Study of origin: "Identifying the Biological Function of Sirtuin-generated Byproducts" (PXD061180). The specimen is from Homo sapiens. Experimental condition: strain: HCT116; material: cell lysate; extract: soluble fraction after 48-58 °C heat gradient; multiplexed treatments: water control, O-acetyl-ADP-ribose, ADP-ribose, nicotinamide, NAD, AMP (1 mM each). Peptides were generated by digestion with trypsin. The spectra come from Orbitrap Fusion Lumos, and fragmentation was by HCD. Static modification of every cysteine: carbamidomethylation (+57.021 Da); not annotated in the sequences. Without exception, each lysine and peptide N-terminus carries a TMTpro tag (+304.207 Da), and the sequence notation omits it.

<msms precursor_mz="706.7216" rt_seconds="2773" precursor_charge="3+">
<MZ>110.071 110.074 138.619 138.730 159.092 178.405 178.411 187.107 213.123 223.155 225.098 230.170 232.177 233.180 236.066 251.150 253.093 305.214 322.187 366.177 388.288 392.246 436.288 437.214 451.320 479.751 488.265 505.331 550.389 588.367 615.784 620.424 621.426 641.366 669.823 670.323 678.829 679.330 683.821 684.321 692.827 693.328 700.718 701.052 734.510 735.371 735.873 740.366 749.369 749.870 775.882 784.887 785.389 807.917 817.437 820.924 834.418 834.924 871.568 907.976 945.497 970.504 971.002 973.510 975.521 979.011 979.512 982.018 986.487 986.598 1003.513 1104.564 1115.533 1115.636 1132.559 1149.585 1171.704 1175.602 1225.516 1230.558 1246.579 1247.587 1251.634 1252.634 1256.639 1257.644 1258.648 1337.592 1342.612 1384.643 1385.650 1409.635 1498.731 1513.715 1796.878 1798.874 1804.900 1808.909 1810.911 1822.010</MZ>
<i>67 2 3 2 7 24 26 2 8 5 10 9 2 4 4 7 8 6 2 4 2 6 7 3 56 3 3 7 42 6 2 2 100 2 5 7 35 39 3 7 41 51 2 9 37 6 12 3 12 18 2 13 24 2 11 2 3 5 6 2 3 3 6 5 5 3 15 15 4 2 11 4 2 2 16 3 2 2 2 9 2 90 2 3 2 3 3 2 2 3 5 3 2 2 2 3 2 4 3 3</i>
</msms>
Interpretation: SLT(-18.01)NDWEDHLAVK (0.60) or SLTND(-18.01)WEDHLAVK (0.25)
Positional isomers that this scan does not fully resolve.
Neutral mass: 2117.143 Da
Ion assignments under the best match: y_1 451.320; y_2 550.389; y_3 621.426; y_4 734.510; y_5 871.568; y_5^2+ 436.288; y_6 986.598; y_7 1115.636; b_1 392.246; b_2 505.331; b_3 588.367; b_5 817.437; b_6 1003.513; b_7 1132.559; b_8 1247.587; b_9 1384.643; b_9^2+ 692.827; b_10^2+ 749.369; b_11^2+ 784.887; b_12^2+ 834.418; b_6-17 986.487; b_7-17 1115.533; b_8-17 1230.558; b_9-18^2+ 683.821; b_10-18^2+ 740.366; b_11-18^2+ 775.882; a_6 975.521; a_7 1104.564; precursor-18^3+ 700.718; precursor-17^3+ 701.052; int. HL-28 223.155; int. DH-28 225.098; int. HL 251.150; int. DH 253.093; int. HLA 322.187; int. DHL 366.177; int. DHLA 437.214; imm. H 110.071; imm. W 159.092; whole tag 305.214; b_9^2+ isotope 693.328; b_10^2+ isotope 749.870; b_11^2+ isotope 785.389; b_12^2+ isotope 834.924; b_9 isotope 1385.650